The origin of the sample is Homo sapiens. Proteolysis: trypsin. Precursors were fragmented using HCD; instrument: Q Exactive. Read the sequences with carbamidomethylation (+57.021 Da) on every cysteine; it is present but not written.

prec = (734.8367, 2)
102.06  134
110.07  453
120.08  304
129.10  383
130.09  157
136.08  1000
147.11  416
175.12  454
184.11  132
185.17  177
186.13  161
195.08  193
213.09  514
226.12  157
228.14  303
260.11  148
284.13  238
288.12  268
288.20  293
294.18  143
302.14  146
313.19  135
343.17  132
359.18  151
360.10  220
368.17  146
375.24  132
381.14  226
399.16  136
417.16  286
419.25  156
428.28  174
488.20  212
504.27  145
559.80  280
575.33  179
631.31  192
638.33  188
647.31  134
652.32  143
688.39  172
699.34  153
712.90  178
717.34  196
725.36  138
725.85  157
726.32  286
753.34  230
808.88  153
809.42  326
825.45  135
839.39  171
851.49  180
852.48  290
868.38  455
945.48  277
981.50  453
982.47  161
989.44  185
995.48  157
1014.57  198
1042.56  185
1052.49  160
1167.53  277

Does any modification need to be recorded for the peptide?
Yes, record acetylation on the N-terminus.

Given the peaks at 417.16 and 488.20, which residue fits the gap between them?
Observed difference: 71.04. Matching residue: alanine (A). Residue mass: 71.04.

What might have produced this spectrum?
(+42.01)-STADALDDENTFK, probability 99%

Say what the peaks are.
a1 = 102.06 | imm F = 120.08 | y1-H2O = 129.10 | y1-NH3 = 130.09 | y1 = 147.11 | b2-H2O = 213.09 | b3-H2O = 284.13 | TAD internal = 288.12 | y2 = 294.18 | b3 = 302.14 | y6-H2O^2+ = 368.17 | b4 = 417.16 | b5 = 488.20 | y5 = 638.33 | precursor-NH3^2+ = 726.32 | y6 = 753.34 | y7 = 868.38 | y9 = 1052.49 | y10 = 1167.53

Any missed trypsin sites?
There are none.

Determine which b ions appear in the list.
b3, b4 and b5.

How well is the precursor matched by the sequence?
Error in ppm: +15.2 (calculated m/z 734.8255).